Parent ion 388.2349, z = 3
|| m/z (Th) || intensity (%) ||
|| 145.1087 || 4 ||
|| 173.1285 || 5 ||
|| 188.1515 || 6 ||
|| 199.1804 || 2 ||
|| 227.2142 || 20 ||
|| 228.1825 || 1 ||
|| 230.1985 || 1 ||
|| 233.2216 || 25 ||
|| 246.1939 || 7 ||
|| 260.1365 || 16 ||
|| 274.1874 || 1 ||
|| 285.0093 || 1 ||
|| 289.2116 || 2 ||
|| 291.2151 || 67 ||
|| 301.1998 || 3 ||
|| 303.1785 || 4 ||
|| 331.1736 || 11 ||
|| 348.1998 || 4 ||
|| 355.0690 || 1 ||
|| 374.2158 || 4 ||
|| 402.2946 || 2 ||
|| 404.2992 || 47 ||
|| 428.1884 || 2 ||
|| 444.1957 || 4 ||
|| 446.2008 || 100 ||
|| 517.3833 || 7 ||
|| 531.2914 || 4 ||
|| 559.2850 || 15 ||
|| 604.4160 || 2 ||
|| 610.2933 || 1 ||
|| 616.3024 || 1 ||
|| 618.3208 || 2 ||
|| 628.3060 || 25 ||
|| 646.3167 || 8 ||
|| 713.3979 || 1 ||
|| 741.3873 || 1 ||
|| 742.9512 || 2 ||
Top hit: (+144.10)-DADLSLIK(+144.10)
Est. probability: 99%
Competing matches: -
Modifications: an iTRAQ 4-plex tag on the N-terminus and an iTRAQ 4-plex tag on K8
Formula: C46[13C]6H91N11[15N]2O16
Calculated monoisotopic mass: 1161.6849 Da
Error: -1.7 ppm
Explained intensity: 77%
Bonds covered: 7 of 7
Taxon: Neisseria gonorrhoeae
Fragment assignments: 446.2008: b3; 291.2151: y1; 404.2992: y2; 628.3060: b5-18; 260.1365: b1; 559.2850: b4; 331.1736: b2; 646.3167: b5; 517.3833: y3; 145.1087: cleaved tag; 303.1785: a2; 531.2914: a4; 604.4160: y4; 618.3208: a5; 428.1884: b3-18; 274.1874: y1-17; 741.3873: b6-18

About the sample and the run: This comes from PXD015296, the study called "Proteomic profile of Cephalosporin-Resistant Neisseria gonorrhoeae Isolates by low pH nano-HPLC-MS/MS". The specimen is from Neisseria gonorrhoeae. Conditions of this sample: material: cells; medium: GC agar; time: 20 h growth; extract: whole-cell lysate, tryptic peptides; itraq channels: reference strain ATCC 49226 (114) and three cephalosporin-resistant clinical isolates (115, 116, 117). For digestion, trypsin was used. Analysis was carried out on Q Exactive.